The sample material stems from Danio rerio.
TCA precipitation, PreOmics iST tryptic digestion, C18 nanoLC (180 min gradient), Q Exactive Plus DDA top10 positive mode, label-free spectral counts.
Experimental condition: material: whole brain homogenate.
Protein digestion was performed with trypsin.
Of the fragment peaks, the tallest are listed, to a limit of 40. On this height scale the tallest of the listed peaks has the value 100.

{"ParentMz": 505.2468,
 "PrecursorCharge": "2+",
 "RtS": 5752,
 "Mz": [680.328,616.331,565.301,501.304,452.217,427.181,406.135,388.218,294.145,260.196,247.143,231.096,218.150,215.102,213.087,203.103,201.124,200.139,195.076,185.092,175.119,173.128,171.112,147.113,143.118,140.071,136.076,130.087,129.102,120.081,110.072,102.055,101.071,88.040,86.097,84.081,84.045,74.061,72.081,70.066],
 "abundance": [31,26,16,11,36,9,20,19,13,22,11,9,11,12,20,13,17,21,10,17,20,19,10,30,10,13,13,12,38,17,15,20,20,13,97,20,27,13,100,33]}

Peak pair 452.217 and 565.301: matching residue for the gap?
The separation is 113.084, consistent with leucine or isoleucine (L/I) at residue mass 113.084.

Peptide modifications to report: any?
Yes, the peptide carries oxidation on M7.

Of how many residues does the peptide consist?
9 residues long.

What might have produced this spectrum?
1. ETVDISM(ox)AK (0.99)

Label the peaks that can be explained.
72.081 (Imm-V); 86.097 (Imm-L/I); 129.102 (y1-18); 452.217 (y4); 680.328 (y6); 147.113 (y1); 84.045 (Imm-E-18); 616.331 (y6-64); 200.139 (y2-18); 213.087 (b2-18); 84.081 (Imm-K-17); 102.055 (a1); 388.218 (y4-64); 201.124 (y2-17); 565.301 (y5); 203.103 (a2); 74.061 (Imm-T); 88.040 (Imm-D); 130.087 (y1-17); 215.102 (VD internal); 218.150 (y2); 501.304 (y5-64); 427.181 (b4-18); 231.096 (b2)

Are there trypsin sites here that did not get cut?
Count: 0.

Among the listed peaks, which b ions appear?
b2.

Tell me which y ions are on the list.
y1, y2, y4, y5 and y6.